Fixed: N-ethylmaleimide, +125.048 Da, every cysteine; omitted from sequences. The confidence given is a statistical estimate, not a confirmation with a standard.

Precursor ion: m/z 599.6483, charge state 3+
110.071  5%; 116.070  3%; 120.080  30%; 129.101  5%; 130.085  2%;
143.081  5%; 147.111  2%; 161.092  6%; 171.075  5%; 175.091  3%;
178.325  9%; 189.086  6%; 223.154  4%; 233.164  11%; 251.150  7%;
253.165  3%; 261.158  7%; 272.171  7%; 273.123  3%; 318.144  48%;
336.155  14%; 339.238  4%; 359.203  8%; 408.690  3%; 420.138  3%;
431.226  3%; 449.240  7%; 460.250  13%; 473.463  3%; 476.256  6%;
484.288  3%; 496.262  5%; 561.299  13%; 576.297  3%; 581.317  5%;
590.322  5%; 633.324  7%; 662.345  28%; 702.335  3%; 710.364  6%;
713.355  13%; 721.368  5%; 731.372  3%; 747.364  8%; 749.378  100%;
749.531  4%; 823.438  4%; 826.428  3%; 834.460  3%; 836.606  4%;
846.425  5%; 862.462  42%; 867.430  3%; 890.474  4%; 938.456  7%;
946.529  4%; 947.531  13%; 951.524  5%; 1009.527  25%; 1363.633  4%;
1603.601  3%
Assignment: KAHLMEIQVNGGSVADK
Estimated confidence: 0.90
Formula: C76H129N23O25S
Calculated mass: 1795.9251 Da
Error: -1.1 ppm
Matched intensity: 11%
Bond coverage: 8 of 16
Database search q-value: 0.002
Precursor neutral mass: 1795.923 Da
Residues the ladder does not order: K1-M5, G12-D16
Matched peaks:
- 110.071: H immonium
- 129.101: y1-H2O
- 130.085: y1-NH3
- 147.111: y1
- 476.256: b8^2+
- 576.297: y6
- 581.317: b5
- 633.324: y7
- 710.364: b6
- 747.364: y8
- 823.438: b7
- 846.425: y9
- 951.524: b8

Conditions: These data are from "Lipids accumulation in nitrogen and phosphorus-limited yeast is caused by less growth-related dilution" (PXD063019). The study covers Yarrowia lipolytica and Rhodotorula toruloides. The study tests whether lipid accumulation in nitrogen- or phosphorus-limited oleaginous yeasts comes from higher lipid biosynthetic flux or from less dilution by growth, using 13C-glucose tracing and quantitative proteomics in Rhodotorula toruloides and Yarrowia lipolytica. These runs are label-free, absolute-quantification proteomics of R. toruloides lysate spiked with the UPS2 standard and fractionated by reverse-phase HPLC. Conditions of this sample: strain: IFO0880; material: cells; method: label-free data-dependent acquisition, Orbitrap Fusion Lumos. The peptides result from digestion with trypsin. Fragmentation | HCD.